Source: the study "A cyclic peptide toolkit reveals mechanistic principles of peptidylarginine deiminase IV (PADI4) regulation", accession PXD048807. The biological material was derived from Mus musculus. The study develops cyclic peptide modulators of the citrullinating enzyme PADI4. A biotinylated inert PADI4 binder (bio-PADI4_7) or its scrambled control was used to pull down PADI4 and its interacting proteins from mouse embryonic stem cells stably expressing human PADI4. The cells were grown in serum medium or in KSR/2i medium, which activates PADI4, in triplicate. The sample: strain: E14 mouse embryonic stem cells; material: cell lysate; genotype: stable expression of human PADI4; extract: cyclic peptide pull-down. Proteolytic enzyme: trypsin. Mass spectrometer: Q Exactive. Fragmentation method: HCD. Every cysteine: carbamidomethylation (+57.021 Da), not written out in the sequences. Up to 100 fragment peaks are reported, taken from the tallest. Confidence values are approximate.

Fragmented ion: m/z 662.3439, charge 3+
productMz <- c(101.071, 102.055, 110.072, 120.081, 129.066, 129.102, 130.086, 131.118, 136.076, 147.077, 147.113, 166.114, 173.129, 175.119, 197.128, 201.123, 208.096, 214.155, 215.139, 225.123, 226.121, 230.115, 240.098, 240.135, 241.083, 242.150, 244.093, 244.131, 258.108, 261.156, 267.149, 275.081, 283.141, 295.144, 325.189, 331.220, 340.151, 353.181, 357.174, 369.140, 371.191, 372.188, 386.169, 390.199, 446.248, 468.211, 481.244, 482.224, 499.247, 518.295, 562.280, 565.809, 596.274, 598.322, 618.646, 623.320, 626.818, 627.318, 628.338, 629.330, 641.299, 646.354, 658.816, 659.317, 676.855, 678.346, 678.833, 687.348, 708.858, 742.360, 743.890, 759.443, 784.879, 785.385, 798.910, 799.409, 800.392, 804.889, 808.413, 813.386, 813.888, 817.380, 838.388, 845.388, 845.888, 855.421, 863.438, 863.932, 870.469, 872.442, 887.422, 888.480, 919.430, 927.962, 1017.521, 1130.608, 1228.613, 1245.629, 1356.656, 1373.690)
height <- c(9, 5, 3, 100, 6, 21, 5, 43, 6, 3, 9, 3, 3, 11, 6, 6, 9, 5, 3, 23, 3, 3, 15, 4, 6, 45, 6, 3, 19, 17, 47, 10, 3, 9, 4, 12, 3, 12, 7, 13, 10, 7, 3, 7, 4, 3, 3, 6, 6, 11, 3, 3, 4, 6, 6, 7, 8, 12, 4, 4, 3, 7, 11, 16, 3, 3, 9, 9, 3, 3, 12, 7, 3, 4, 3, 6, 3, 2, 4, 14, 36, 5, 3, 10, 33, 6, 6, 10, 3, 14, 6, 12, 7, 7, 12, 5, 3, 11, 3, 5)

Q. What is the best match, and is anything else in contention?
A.
#1 LQEQLQDLEELQKENK 99%

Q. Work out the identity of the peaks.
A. 101.07 [immonium Q]; 102.06 [immonium E]; 129.10 [y1-H2O]; 130.09 [y1-NH3]; 147.11 [y1]; 214.16 [a2]; 225.12 [b2-NH3]; 242.15 [b2]; 244.13 [y2-NH3]; 261.16 [y2]; 353.18 [b3-H2O]; 357.17 [internal-LQD]; 371.19 [b3]; 372.19 [y3-H2O]; 386.17 [internal-QEQ]; 390.20 [y3]; 481.24 [b4-H2O]; 482.22 [b4-NH3]; 499.25 [b4]; 518.30 [y4]; 565.81 [y9(2+)]; 623.32 [y10(2+)]; 628.34 [y5-H2O]; 629.33 [y5-NH3]; 646.35 [y5]; 678.35 [y11-H2O(2+)]; 678.83 [y11-NH3(2+)]; 687.35 [y11(2+)]; 743.89 [y12(2+)]; 759.44 [y6]; 798.91 [y13-H2O(2+)]; 799.41 [y13-NH3(2+)]; 838.39 [b7-NH3]; 855.42 [b7]; 863.44 [y14-H2O(2+)]; 863.93 [y14-NH3(2+)]; 870.47 [y7-H2O]; 872.44 [y14(2+)]; 888.48 [y7]; 927.96 [y15-NH3(2+)]; 1017.52 [y8]; 1130.61 [y9]; 1228.61 [y10-NH3]; 1245.63 [y10]; 1356.66 [y11-NH3]; 1373.69 [y11]

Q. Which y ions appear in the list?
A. y1, y2, y3, y4, y5, y6, y7, y8, y9, y10, y11, y12 and y14.

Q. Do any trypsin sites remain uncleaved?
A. 1 (after K13).

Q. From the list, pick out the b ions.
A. b2, b3, b4 and b7.